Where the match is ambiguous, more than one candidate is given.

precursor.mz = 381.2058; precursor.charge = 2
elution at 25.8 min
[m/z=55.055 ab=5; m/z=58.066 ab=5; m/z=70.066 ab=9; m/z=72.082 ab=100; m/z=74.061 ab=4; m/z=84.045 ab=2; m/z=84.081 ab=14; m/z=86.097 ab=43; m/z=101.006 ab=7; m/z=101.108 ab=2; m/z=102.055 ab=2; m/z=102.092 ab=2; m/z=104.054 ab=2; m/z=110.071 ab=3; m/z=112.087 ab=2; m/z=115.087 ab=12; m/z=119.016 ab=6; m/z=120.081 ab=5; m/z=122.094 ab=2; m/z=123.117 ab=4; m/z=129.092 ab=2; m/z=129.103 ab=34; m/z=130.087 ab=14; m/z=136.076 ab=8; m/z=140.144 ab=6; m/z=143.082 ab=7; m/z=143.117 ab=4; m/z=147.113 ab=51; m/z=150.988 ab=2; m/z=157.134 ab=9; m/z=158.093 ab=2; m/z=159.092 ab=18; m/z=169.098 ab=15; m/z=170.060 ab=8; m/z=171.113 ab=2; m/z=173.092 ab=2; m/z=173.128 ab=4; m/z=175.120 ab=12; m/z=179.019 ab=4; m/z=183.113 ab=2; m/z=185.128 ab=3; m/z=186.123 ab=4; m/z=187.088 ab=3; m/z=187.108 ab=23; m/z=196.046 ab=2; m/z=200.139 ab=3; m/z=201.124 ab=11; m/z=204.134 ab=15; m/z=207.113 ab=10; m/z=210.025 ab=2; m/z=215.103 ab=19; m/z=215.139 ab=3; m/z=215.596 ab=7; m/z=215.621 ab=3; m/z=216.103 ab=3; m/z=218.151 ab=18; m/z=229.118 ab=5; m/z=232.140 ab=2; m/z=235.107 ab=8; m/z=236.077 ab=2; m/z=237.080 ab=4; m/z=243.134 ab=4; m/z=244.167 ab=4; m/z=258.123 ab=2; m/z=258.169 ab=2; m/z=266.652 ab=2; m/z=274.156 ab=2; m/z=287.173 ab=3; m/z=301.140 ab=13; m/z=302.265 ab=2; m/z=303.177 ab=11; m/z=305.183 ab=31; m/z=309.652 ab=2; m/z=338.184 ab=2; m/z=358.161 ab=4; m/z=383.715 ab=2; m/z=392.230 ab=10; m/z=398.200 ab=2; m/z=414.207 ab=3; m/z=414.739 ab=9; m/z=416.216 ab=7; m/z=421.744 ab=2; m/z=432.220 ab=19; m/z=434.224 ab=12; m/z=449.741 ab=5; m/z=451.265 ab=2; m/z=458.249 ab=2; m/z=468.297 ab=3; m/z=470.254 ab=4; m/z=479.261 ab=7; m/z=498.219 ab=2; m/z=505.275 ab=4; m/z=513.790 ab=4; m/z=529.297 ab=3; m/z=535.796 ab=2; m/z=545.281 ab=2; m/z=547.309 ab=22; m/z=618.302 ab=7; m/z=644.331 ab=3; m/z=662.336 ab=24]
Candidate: VDLETGK [99%]
Calculated monoisotopic mass: 760.3967 Da; Intensity explained: 55%; Bonds covered: 6 of 6
Ions assigned: 72.082 is imm. V | 74.061 is imm. T | 84.045 is imm. E-H2O | 84.081 is imm. K-NH3 | 86.097 is imm. L/I | 101.108 is imm. K | 102.055 is imm. E | 129.103 is y(1)-H2O+ | 130.087 is y(1)-NH3+ | 147.113 is y(1)+ | 186.123 is y(2)-H2O+ | 187.108 is a(2)+ | 201.124 is int. DL-CO | 204.134 is y(2)+ | 215.103 is b(2)+ | 215.139 is int. LE-CO | 229.118 is int. DL | 243.134 is int. LE | 274.156 is y(5)++ | 287.173 is y(3)-H2O+ | 305.183 is y(3)+ | 358.161 is int. DLE | 416.216 is y(4)-H2O+ | 434.224 is y(4)+ | 529.297 is y(5)-H2O+ | 547.309 is y(5)+ | 644.331 is y(6)-H2O+ | 662.336 is y(6)+

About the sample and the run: Sample from Ectocarpus siliculosus. Conditions of this sample: strain: Ec32; material: histones from isolated nuclei; extract: acid-extracted histones, SDS-PAGE gel band, protease digest. Digest: trypsin. Tandem mass spectra were obtained on Q Exactive HF-X by means of HCD fragmentation.